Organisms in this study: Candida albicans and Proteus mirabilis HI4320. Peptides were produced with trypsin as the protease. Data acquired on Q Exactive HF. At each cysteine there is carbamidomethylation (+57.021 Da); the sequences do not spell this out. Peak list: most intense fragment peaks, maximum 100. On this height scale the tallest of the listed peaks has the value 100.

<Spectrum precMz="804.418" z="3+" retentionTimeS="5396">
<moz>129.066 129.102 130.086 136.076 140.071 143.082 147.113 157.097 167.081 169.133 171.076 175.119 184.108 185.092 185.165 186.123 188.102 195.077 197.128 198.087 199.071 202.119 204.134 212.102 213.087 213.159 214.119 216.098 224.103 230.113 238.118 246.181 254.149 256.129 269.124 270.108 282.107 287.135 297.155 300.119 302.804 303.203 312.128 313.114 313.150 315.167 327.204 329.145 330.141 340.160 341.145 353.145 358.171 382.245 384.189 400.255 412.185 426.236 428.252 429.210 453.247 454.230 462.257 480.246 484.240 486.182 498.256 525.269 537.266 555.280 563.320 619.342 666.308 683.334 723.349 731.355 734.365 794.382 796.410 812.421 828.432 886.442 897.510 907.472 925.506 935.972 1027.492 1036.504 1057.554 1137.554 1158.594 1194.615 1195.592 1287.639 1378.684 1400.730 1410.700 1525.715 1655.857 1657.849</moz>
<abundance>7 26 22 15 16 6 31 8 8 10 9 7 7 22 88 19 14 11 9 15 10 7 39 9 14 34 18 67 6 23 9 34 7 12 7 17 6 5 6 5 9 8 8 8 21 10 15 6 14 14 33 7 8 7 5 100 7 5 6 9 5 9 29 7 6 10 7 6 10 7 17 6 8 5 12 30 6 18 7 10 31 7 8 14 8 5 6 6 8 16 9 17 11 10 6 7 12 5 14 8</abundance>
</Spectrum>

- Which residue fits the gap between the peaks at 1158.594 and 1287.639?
  The observed gap, 129.045, agrees with the residue mass of glutamate (E), 129.043.

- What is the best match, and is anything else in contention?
  LVNTNVDPSALETGRIPGDSEVK
Reliability: 0.99
Alternatives: nothing close

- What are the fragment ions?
  y1-H2O	129.102
y1-NH3	130.086
y1	147.113
a2	185.165
b2	213.159
PSA-H2O internal	238.118
y2	246.181
PSA internal	256.129
PGD internal	270.108
DPS-H2O internal	282.107
VNT-H2O internal	297.155
DPS internal	300.119
NTN-H2O internal	312.128
VNT internal	315.167
b3	327.204
NVD internal	329.145
NTN internal	330.141
a4	400.255
b4	428.252
VNTN internal	429.210
y4	462.257
PGDSE internal	486.182
PSALE internal	498.256
b5-NH3	525.269
y7	731.355
y16++	828.432
y10	1057.554
y11	1158.594
y12	1287.639
y13	1400.730
y16	1655.857

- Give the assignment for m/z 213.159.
  For m/z 213.159, the assignment is b2: the first 2 residues (LV), charge 1+.

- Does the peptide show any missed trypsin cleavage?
  The peptide has 1, after R15.